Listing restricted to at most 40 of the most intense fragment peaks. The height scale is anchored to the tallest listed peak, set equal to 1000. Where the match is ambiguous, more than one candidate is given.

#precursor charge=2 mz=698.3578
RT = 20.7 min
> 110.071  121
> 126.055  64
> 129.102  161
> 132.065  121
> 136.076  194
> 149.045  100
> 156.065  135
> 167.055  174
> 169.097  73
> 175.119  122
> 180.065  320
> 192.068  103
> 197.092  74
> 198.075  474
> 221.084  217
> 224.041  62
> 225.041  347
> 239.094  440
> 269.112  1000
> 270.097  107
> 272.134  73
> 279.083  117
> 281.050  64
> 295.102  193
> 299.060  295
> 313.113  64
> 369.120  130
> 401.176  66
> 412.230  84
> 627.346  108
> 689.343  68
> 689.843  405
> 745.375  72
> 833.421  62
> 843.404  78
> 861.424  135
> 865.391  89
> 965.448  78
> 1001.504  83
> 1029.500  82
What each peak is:
* 110.071 = H immonium
* 175.119 = y1
* 272.134 = b2
* 401.176 = b3
* 689.343 = precursor-18^2
* 689.843 = precursor-17^2
Candidate: RDELHAALSNNR (high, 90%)
Molecular formula: C56H94N22O20 | Calculated monoisotopic mass: 1394.7015 Da | Mass error: -0.3 ppm | Matched intensity: 13% | Residues whose order the peaks leave open: R1-D2, L4-N11

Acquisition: The digesting enzyme was trypsin. These spectra were measured on Q Exactive HF.